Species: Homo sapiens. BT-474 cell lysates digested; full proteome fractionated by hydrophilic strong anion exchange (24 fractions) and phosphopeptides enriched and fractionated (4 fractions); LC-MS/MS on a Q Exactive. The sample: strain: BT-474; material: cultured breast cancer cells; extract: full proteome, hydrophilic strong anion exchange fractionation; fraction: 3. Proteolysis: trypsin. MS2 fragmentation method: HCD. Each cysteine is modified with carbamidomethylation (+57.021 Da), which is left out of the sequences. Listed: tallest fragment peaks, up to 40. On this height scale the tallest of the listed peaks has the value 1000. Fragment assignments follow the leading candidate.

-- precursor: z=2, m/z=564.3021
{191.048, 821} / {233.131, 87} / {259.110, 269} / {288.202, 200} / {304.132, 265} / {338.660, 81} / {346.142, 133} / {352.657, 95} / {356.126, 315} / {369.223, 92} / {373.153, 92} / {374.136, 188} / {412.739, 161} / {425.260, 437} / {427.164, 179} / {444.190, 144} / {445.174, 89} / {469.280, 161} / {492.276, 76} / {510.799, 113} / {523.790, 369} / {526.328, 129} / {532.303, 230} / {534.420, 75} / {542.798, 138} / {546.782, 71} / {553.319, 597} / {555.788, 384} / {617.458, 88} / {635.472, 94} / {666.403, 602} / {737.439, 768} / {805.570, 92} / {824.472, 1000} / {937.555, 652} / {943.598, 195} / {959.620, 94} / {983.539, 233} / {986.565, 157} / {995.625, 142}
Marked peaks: 288.202: y2, 425.260: y3, 553.319: y4, 666.403: y5, 737.439: y6, 369.223: y6^2, 824.472: y7, 412.739: y7^2, 937.555: y8, 469.280: y8^2, 191.048: b1, 304.132: b2, 373.153: b3-18, 444.190: b4-18, 532.303: prec-64^2, 555.788: prec-17^2
Likeliest peptide: [Carbamyl]-M[Oxidation]LSALQHLR, probability 0.99
Calculated mass: 1126.5917 Da | Precursor error: -1.8 ppm | Cleavages seen: 7 of 8 | Species: Homo sapiens | Precursor neutral mass: 1126.590 Da